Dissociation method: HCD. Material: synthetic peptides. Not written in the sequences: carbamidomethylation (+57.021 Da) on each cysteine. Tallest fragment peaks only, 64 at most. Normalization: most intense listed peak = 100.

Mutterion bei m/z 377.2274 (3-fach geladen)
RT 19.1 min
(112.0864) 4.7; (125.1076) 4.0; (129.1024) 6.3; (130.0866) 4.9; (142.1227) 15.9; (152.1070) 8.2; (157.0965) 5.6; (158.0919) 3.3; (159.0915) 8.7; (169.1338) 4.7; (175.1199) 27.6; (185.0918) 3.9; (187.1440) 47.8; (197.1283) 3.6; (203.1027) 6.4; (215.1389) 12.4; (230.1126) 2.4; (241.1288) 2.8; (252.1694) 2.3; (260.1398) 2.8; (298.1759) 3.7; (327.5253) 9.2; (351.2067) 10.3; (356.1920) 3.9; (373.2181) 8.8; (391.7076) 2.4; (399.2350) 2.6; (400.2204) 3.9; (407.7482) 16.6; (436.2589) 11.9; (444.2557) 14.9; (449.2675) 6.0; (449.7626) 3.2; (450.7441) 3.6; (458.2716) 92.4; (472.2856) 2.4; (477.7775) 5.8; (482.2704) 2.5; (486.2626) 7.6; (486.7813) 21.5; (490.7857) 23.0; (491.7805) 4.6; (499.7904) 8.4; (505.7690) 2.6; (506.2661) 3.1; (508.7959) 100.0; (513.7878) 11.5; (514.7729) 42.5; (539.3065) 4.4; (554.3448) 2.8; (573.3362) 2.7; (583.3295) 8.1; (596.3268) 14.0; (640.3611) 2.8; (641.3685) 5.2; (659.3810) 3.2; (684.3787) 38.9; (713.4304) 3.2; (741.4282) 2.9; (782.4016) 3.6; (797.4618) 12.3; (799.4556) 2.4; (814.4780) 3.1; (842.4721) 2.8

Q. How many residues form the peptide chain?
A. 10 residues.

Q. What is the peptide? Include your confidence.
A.
- LTTITRAPTR [almost certain]

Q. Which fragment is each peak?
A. 508.7959 = y9(2+), 458.2716 = y8(2+), 187.1440 = a2, 684.3787 = y6-NH3, 175.1199 = y1, 407.7482 = y7(2+), 444.2557 = y4, 215.1389 = b2, 797.4618 = y7-NH3, 351.2067 = y6(2+), 373.2181 = y3, 499.7904 = y9-H2O(2+), 583.3295 = y5-NH3, 203.1027 = int. TT, 449.2675 = y8-H2O(2+), 112.0864 = imm R-NH3, 356.1920 = y3-NH3, 185.0918 = int. TT-H2O, 298.1759 = b3-H2O, 197.1283 = b2-H2O, 158.0919 = y1-NH3, 449.7626 = y8-NH3(2+), 399.2350 = y7-NH3(2+), 472.2856 = int. TITR

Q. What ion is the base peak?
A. The peak at m/z 508.7959 is y9(2+): the last 9 residues (TTITRAPTR), charge 2+.